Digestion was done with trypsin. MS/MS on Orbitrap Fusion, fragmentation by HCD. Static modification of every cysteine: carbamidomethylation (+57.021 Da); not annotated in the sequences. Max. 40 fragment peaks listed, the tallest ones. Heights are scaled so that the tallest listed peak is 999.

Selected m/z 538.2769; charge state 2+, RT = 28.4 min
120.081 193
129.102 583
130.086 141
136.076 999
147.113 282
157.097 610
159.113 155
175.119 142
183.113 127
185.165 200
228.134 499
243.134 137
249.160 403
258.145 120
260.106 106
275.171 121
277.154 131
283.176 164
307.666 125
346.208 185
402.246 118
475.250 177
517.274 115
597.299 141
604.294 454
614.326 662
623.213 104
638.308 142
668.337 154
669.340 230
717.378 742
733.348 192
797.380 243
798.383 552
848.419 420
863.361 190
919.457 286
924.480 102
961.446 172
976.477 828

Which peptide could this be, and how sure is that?
VGAMLEEAQK
Conf.: 0.99
Runners-up: none

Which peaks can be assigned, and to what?
147.113 (y1 +K) | 275.171 (y2 +Q) | 346.208 (y3 +A) | 475.250 (y4 +E) | 604.294 (y5 +E) | 717.378 (y6 +L) | 848.419 (y7 +M) | 919.457 (y8 +A) | 976.477 (y9 +G) | 157.097 (b2 +VG) | 228.134 (b3 +A) | 130.086 (y1-NH3) | 258.145 (y2-NH3) | 129.102 (a2) | 243.134 (LE internal) | 260.106 (GAM internal)

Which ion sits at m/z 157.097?
For m/z 157.097, the assignment is b2: the first 2 residues (VG), charge 1+.